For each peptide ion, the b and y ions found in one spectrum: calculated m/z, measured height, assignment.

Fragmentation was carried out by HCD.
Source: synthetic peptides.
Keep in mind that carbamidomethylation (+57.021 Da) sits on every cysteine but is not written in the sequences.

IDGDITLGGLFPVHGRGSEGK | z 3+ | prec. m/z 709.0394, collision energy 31
147.113;14 y1
204.134;10 y2
229.118;45 b2
239.119;2 y5++
286.140;18 b3
401.167;57 b4
414.210;7 y8++
477.230;3 y5
512.270;49 y10++
514.251;5 b5
585.804;29 y11++
615.298;6 b6
633.331;3 y6
642.346;6 y12++
670.857;18 y13++
690.353;29 y7
699.368;77 y14++
728.383;3 b7
755.910;39 y15++
806.434;72 y16++
827.412;31 y8
842.425;4 b9
862.976;23 y17++
920.489;7 y18++
926.480;10 y9
949.000;28 y19++
955.509;2 b10
961.492;7 b19++
1006.513;38 y20++
1023.533;100 y10
1170.601;23 y11
1283.686;3 y12
1340.707;7 y13
1397.728;20 y14
1510.812;4 y15

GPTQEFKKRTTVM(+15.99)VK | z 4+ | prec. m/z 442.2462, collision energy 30
147.113;11 y1
155.081;18 b2
246.181;3 y2
256.129;2 b3
393.217;2 y3
418.585;17 y10+++
425.744;2 y7++
461.599;2 y11+++
489.792;11 y8++
492.285;2 y4
504.285;11 y12+++
537.968;100 y13+++
553.839;7 y9++
570.319;9 y14+++
627.374;11 y10++
687.380;1 b12++
691.895;21 y11++
755.924;4 y12++
806.448;1 y13++

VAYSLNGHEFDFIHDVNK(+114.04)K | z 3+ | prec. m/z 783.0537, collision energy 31
147.113;23 y1
171.113;64 b2
334.176;17 b3
389.251;26 y2
421.208;14 b4
427.728;82 y6++
503.294;33 y3
557.804;27 y8++
602.362;35 y4
617.280;10 b11++
688.852;10 y10++
690.815;16 b12++
717.389;85 y5
753.373;21 y11++
821.902;45 y12++
842.416;9 b8
850.413;56 y13++
854.448;97 y6
873.400;12 b15++
907.434;100 y14++
963.977;42 y15++
967.532;12 y7
1007.492;89 y16++
1089.024;64 y17++
1114.600;17 y8
1124.543;27 y18++
1229.627;10 y9
1233.553;21 b11
1376.696;18 y10
1380.622;18 b12
1505.738;10 y11

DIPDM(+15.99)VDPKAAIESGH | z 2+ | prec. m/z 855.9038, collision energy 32
156.077;55 y1
213.098;9 y2
229.118;4 b2
300.130;20 y3
429.173;13 y4
455.243;6 y9++
542.257;7 y5
562.291;1 y11++
613.294;7 y6
635.808;10 y12++
684.331;10 y7
693.322;5 y13++
741.848;100 y14++
798.390;2 y15++
812.426;4 y8
909.479;79 y9
1024.506;14 y10
1123.574;3 y11

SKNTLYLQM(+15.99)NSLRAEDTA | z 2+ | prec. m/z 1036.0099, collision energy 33
191.103;8 y2
216.134;100 b2
330.177;53 b3
431.225;51 b4
544.309;59 b5
662.310;43 y6
707.372;34 b6
775.394;33 y7
783.409;5 b13++
820.456;28 b7
862.427;29 y8
883.449;11 b15++
940.962;14 b16++
948.515;11 b8
976.469;53 y9
1095.550;5 b9
1123.505;43 y10
1251.563;64 y11
1364.647;64 y12
1527.711;72 y13
1640.795;20 y14
1741.843;11 y15
1855.885;5 y16

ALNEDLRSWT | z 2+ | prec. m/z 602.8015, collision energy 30
120.066;19 y1
185.128;46 b2
299.171;15 b3
306.145;4 y2
393.177;1 y3
428.214;5 b4
510.741;5 y8++
549.278;22 y4
567.283;2 y9++
662.362;43 y5
777.389;50 y6
812.426;8 b7
899.458;13 b8
906.432;39 y7
1020.474;100 y8
1085.537;7 b9
1133.559;1 y9

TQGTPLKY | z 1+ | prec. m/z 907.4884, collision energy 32
230.114;29 b2
287.135;15 b3
310.176;60 y2
388.183;16 b4
423.260;8 y3
485.235;5 b5
520.313;100 y4
598.320;9 b6
621.361;7 y5
678.382;13 y6
726.414;7 b7
806.441;2 y7

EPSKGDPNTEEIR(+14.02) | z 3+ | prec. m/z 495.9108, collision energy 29
189.135;30 y1
216.134;20 y3++
227.103;1 b2
302.219;51 y2
331.179;9 y5++
431.261;100 y3
436.727;19 y7++
560.304;74 y4
586.799;1 y10++
614.278;2 b6
630.315;6 y11++
661.352;67 y5
678.841;2 y12++
775.394;11 y6
825.374;2 b8
872.447;4 y7